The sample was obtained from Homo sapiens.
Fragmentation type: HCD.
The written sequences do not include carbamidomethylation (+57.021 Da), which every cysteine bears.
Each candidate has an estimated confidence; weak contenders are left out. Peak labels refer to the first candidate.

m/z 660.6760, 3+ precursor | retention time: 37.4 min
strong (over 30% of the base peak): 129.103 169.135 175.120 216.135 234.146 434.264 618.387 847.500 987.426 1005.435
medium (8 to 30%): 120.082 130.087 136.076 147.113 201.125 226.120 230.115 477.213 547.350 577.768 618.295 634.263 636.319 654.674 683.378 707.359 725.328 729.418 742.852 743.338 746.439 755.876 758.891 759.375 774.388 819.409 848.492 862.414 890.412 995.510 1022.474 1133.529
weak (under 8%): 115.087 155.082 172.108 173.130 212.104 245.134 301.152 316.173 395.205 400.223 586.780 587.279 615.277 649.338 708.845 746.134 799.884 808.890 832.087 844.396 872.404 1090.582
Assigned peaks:
147.113,y1 +K
234.146,y2 +S
434.264,y4 +SI
547.350,y5 +I
618.387,y6 +A
847.500,y8 +TQ
683.378,y12^2+
615.277,b5
743.338,b6 +Q
890.412,b7 +F
1005.435,b8 +D
1133.529,b9 +K
129.103,y1-H2O
130.087,y1-NH3
216.135,y2-H2O
729.418,y7-NH3
725.328,b6-H2O
872.404,b7-H2O
987.426,b8-H2O
808.890,b14-NH3^2+
587.279,a5
862.414,a7
654.674,prec-H2O^3+
173.130,int(IS-CO)
201.125,int(IS)
212.104,int(TQ-H2O)
230.115,int(TQ)
301.152,int(TQA)
400.223,int(QAIS)
120.082,imm. F
Shortlist:
1. EAEREQFDKTQAISISK [99%]
Elemental formula: C84H138N24O31
Theoretical neutral mass: 1978.9960 Da
Precursor error: +5.1 ppm
Matched intensity: 64%
Bonds covered: 10 of 16